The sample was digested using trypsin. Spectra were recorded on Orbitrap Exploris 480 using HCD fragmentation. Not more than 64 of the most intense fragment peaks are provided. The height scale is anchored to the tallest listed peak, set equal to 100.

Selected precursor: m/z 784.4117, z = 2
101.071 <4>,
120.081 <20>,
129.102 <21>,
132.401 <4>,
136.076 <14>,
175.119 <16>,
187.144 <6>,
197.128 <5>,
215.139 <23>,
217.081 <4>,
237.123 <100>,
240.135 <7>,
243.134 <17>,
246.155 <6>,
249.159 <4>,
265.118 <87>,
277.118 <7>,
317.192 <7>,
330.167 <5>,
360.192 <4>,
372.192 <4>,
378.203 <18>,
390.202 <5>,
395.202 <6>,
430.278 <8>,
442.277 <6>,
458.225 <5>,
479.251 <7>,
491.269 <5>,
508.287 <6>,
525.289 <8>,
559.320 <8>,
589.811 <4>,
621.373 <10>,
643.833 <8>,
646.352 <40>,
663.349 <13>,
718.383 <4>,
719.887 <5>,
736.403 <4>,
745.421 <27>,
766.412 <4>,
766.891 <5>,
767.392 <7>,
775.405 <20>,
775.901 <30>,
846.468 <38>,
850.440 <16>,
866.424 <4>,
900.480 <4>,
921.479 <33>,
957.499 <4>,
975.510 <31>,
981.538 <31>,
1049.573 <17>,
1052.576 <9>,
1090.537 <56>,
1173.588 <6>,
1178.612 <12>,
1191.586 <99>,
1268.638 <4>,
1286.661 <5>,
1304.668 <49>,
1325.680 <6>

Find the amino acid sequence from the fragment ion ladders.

With m/z 784.4117 and charge 2+, the precursor has a neutral mass of 1566.809 Da.

The y ions, taken from the C-terminus, build up from water plus a proton (19.018):
y1 175.119: +156.101 = R
y3 395.202: +220.083 = tentatively G + Y, order unknown
y4 508.287: +113.085 = L/I
y5 621.373: +113.086 = L/I
y6 736.403: +115.030 = D
y7 850.440: +114.037 = N
y8 921.479: +71.039 = A
y9 1049.573: +128.094 = K
y10 1178.612: +129.039 = E
y11 1325.680: +147.068 = F
What remains between the final y ion and the whole peptide (MH+)? 242.14 = tentatively E + L/I, or K + N, order unknown

b ions in order from the N-terminus, measured from a proton (1.007):
b2 243.134: +242.127 = tentatively E + L/I, or K + N, order unknown
b3 390.202: +147.068 = F
b? 718.383: +328.181 = unidentified residues

So far the sequence reads (242.127 Da)FEKANDLL(220.083 Da)R, with masses in place of the unread parts. L stands for leucine or isoleucine, which have the same mass.

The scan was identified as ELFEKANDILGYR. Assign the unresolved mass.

EL weighs 242.127, for the gap of 242.127.
GY weighs 220.085, for the gap of 220.083.
Peptide mass: 1566.804 Da (calculated).

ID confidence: secure, 99%
Explained peaks:
921.48: y8
775.90: precursor-NH3²⁺
215.14: a2
120.08: imm(F)
775.41: precursor-H2O²⁺
243.13: b2
1049.57: y9
850.44: y7
175.12: y1
136.08: imm(Y)
663.35: y11²⁺
1178.61: y10
621.37: y5
525.29: y9²⁺
395.20: y3
1325.68: y11
508.29: y4
390.20: b3
719.89: y12²⁺
736.40: y6
372.19: b3-H2O
360.19: y6-NH3²⁺
718.38: b6
589.81: y10²⁺
Probably mixed in: TYLTDETVSELAAR (2+), giving y2 246.16, b2 265.12, y3 317.19, b3 378.20, y4 430.28, b4 479.25, y5 559.32, y6 646.35, y7 745.42, y8 846.47, y9 975.51, y10 1090.54, y11 1191.59, y12 1304.67